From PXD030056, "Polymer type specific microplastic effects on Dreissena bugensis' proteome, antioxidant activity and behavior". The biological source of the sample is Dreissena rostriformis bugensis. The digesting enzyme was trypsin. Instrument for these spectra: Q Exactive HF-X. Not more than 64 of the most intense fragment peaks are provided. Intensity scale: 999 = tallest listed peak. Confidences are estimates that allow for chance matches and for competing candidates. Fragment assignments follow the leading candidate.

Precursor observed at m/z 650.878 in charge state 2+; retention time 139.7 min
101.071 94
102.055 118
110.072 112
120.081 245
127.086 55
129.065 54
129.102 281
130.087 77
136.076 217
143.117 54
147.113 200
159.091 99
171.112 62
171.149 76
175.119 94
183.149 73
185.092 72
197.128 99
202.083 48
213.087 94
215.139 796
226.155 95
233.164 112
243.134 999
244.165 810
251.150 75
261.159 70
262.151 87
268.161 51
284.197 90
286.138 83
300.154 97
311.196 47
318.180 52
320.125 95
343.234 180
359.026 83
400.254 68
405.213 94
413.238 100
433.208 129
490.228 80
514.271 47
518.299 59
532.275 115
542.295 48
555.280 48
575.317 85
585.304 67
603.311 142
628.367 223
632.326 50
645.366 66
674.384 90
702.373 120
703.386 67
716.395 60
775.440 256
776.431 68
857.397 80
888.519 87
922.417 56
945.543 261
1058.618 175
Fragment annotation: 102.055 immonium E | 120.081 immonium F | 129.102 y1-H2O+ | 130.087 y1-NH3+ | 143.117 int IG-CO | 147.113 y1+ | 171.112 int IG | 197.128 int VP | 215.139 a2+ | 226.155 y2-H2O+ | 233.164 int LF-CO | 243.134 b2+ | 244.165 y2+ | 261.159 int LF | 284.197 int IGL | 286.138 int GDI | 300.154 int EIG | 318.180 int GLF | 320.125 int FGD | 343.234 y3+ | 413.238 b4+ | 433.208 int LFGD | 628.367 y6+ | 775.440 y7+ | 888.519 y8+ | 945.543 y9+ | 1058.618 y10+
Proposed peptide: IEIGLFGDIVPK
Confidence: 99%
PTMs: none
Matched intensity: 67%
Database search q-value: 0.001
From protein: Peptidyl-prolyl cis-trans isomerase (DPMN_174278, A0A9D4E601)
Position in protein: 42-53